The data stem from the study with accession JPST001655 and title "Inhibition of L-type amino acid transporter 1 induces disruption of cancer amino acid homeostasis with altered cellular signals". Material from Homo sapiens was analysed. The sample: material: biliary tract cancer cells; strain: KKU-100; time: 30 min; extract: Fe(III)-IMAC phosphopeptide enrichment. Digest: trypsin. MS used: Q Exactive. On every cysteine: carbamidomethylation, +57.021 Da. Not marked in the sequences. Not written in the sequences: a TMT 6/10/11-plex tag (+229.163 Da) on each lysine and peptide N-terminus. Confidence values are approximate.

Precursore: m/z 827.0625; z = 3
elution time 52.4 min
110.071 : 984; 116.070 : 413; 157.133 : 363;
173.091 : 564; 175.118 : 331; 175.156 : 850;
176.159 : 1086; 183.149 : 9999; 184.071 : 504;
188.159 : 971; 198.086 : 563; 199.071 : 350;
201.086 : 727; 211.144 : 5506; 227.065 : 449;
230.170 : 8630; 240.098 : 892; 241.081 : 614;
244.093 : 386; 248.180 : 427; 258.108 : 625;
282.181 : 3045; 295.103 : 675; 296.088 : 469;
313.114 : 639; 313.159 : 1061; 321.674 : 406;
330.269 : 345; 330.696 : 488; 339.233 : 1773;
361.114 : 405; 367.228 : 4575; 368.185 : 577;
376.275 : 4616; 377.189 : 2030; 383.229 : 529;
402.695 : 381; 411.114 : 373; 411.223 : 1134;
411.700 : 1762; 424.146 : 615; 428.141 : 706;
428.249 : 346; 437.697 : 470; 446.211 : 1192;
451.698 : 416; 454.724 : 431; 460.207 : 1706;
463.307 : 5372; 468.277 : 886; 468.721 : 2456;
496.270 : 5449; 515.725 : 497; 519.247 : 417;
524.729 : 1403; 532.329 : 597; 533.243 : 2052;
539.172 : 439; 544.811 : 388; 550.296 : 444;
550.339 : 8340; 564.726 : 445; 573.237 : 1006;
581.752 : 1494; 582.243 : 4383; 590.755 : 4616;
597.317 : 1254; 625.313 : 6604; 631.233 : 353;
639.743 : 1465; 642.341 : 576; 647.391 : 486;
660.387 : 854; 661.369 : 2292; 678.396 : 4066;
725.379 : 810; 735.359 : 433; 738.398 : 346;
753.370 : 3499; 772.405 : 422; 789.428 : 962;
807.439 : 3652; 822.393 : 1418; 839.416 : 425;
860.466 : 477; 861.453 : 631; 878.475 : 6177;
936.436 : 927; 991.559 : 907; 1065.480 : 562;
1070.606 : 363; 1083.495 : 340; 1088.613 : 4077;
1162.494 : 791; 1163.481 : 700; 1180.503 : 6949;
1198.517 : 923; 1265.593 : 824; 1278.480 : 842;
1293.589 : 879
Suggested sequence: HEEQS(+79.97)NEDIPIAEQSSK
Probability correct: 99%
Mods: phosphorylation on S5 | Calculated monoisotopic mass: 2478.1681 Da | Mass error: -1.0 ppm | Backbone bonds with an ion: 13 of 16 | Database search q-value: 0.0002 | Order not shown by the fragments: S5-D8
Identified fragments: 183.149 [int. IP-CO], 230.170 [whole tag], 550.339 [y(3)], 1180.503 [b(8)-H3PO4], 625.313 [b(3)], 878.475 [y(6)], 211.144 [int. IP], 496.270 [b(2)], 463.307 [y(2)], 376.275 [y(1)], 590.755 [b(8)-H3PO4²⁺], 367.228 [b(1)], 1088.613 [y(8)], 678.396 [y(4)], 807.439 [y(5)], 753.370 [b(4)], 282.181 [int. PIA], 468.721 [b(6)-H3PO4²⁺], 661.369 [y(4)-NH3], 533.243 [b(7)-H3PO4²⁺], 377.189 [b(4)²⁺], 339.233 [a(1)], 411.700 [b(5)-H3PO4²⁺], 639.743 [b(8)²⁺], 822.393 [b(5)-H3PO4], 597.317 [a(3)], 411.223 [int. PIAE], 313.159 [b(3)²⁺], 110.071 [imm. H], 789.428 [y(5)-H2O], 936.436 [b(6)-H3PO4], 991.559 [y(7)], 240.098 [int. EQ-H2O], 468.277 [a(2)], 1293.589 [b(9)-H3PO4], 660.387 [y(4)-H2O], 1278.480 [b(8)], 725.379 [a(4)], 201.086 [int. AE], 861.453 [y(6)-NH3], 258.108 [int. EQ], 532.329 [y(3)-H2O], 368.185 [b(4)-H2O²⁺], 173.091 [int. AE-CO], 1065.480 [b(7)-H3PO4], 330.696 [y(4)-H2O²⁺], 860.466 [y(6)-H2O], 735.359 [b(4)-H2O], 544.811 [y(8)²⁺], 244.093 [int. NE], 1070.606 [y(8)-H2O], 631.233 [b(8)-NH3²⁺]